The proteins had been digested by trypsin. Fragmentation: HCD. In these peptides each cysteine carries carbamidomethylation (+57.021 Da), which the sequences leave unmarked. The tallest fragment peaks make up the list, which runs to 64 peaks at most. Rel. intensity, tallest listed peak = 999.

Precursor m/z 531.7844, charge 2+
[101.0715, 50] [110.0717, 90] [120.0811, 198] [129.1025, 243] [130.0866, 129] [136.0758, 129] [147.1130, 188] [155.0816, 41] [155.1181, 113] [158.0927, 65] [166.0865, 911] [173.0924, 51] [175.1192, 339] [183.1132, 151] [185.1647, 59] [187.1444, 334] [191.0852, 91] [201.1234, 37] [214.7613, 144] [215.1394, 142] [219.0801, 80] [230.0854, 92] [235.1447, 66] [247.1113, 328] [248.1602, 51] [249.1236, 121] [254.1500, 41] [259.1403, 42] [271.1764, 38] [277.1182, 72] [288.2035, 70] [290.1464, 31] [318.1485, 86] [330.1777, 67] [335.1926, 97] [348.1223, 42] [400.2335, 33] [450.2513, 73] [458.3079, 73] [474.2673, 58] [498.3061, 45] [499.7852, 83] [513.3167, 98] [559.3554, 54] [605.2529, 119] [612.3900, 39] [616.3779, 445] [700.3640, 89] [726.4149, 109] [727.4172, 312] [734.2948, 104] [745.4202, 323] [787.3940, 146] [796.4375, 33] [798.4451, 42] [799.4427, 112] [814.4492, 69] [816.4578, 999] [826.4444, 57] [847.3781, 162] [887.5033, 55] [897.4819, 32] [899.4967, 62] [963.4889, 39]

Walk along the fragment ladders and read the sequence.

Precursor: m/z 531.7844; charge: 2+; neutral mass: 1061.554 Da.

y series, read from the C-terminus, starting from water plus a proton (19.018):
y1 175.1192: +156.1014 = R
y2 288.2035: +113.0843 = L/I
y4 458.3079: +170.1044 = maybe A + V, or G + L/I; order not shown
y5 559.3554: +101.0475 = T
y6 616.3779: +57.0225 = G
y7 745.4202: +129.0423 = E
y8 816.4578: +71.0376 = A
y9 963.4889: +147.0311 = M(+15.99)
Delta (MH+ - last y): 99.07 = V

The b ions, taken from the N-terminus, build up from a proton (1.007):
b2 247.1113: +246.1040 = maybe M(+15.99) + V; order not shown
b3 318.1485: +71.0372 = A

The steps fix VM[Oxidation]AEGT{170.1044}LR, where a mass stands for residues that they leave open. L is written for L/I.

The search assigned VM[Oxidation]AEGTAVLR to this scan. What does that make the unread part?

170.1044: AV, 170.106 by calculation
The whole peptide comes to 1061.554 Da, against 1061.554 measured.

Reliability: 99%
What each peak is:
- y(8), 816.46
- y(6), 616.38
- y(1), 175.12
- b(2), 247.11
- y(7), 745.42
- y(7)-H2O, 727.42
- b(2)-CH4SO, 183.11
- b(3), 318.15
- parent-CH4SO²⁺, 499.79
- y(4), 458.31
- y(2), 288.20
- y(1)-NH3, 158.09
- y(9)-CH4SO, 899.50
- y(5), 559.36
- internal M[Oxidation]AE, 348.12
- y(8)-H2O, 798.45
- b(3)-CH4SO, 254.15
- y(9), 963.49
- y(2)-NH3, 271.18